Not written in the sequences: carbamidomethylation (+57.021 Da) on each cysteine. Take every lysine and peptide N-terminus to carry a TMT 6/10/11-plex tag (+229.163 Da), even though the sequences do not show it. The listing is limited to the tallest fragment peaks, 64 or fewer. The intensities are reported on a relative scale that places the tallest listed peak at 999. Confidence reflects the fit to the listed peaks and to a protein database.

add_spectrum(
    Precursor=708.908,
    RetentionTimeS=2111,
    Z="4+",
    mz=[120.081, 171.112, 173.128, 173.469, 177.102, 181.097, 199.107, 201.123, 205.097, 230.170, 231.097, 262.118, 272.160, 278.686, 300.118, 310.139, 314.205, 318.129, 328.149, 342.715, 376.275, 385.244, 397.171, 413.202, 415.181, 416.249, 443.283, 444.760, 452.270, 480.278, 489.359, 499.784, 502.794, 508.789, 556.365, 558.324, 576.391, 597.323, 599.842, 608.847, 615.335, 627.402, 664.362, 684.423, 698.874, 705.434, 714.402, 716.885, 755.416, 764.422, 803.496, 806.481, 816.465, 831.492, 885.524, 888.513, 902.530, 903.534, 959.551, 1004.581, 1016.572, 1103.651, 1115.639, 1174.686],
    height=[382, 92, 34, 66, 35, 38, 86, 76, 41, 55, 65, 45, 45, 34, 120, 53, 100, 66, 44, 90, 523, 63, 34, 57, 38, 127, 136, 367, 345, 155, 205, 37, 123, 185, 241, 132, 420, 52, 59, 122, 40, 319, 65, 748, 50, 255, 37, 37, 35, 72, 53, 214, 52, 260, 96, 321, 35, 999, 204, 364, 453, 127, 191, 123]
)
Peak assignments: F immonium = 120.08; int AV = 171.11; int VT-CO = 173.13; int GF-CO = 177.10; int TP-H2O = 181.10; int TP = 199.11; int VT = 201.12; int GF = 205.10; tag ion = 230.17; int TE = 231.10; int GFG = 262.12; int AVT = 272.16; int TES-H2O = 300.12; int PTE-H2O = 310.14; int SLL = 314.21; int TES = 318.13; int PTE = 328.15; y1 = 376.28; int SLLA = 385.24; int PTES = 415.18; b2 = 443.28; y6++ = 452.27; y2 = 489.36; y7++ = 502.79; b3 = 556.37; y3 = 576.39; b4 = 627.40; b5 = 684.42; y4 = 705.43; a6 = 803.50; y5 = 806.48; b6 = 831.49; y6-H2O = 885.52; b7 = 888.51; y6 = 903.53; b8 = 959.55; y7 = 1004.58; b9 = 1016.57; y8 = 1103.65; b10 = 1115.64; y9 = 1174.69
Candidates: {"NVLAGFGAGVTESLLAVTPTESIK": 0.99}
PTMs: only the fixed ones; Chemical formula: C122[13C]8H216N28[15N]2O39; Calculated mass: 2831.6050 Da; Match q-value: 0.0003; Source protein: Putative transport protein (CTHT_0049650, G0SBB7); Order not fixed by the main ion series: N1-V2, T11-L15

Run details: Source species: Thermochaetoides thermophila. Experimental condition: strain: CGMCC 3.17990; material: mycelium; medium: CCM medium; time: 3 days growth; temperature: 30, 50 and 55 °C mixed in one TMT set; fraction: 1. Peptides were generated by digestion with trypsin. Mass spectrometer: Q Exactive Plus. Fragmentation method: HCD.